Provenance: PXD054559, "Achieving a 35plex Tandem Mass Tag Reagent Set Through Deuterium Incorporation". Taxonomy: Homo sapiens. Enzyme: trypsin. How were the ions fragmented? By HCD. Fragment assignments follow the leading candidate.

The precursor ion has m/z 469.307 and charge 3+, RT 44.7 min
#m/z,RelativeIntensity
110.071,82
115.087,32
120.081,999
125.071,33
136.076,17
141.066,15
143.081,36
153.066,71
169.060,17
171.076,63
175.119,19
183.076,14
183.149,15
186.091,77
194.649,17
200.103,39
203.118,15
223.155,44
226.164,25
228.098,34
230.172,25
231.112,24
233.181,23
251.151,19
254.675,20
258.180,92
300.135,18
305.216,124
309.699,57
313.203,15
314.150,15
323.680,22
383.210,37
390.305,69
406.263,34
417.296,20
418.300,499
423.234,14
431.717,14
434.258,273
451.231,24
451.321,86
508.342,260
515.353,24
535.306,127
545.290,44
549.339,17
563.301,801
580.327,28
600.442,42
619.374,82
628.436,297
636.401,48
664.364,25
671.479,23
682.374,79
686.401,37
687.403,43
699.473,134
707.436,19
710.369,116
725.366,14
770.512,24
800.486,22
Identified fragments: {"y1²⁺": 226.164, "y2²⁺": 254.675, "tag ion": 305.216, "a1": 390.305, "b1": 418.300, "y1": 451.321, "y2": 508.342, "b2": 515.353, "a3": 600.442, "y3-NH3": 619.374, "b3": 628.436, "y3": 636.401, "a4": 671.479, "b4": 699.473, "y4": 707.436, "b5": 770.512}
Best match: (+304.21)-LPLAAQGK(+304.21) (confidence 99%)
Chemical formula: C52[13C]14H114N12[15N]4O16
Monoisotopic mass: 1404.8950 Da
Explained intensity: 32%
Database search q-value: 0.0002
Species: Homo sapiens
Measured neutral mass: 1404.899 Da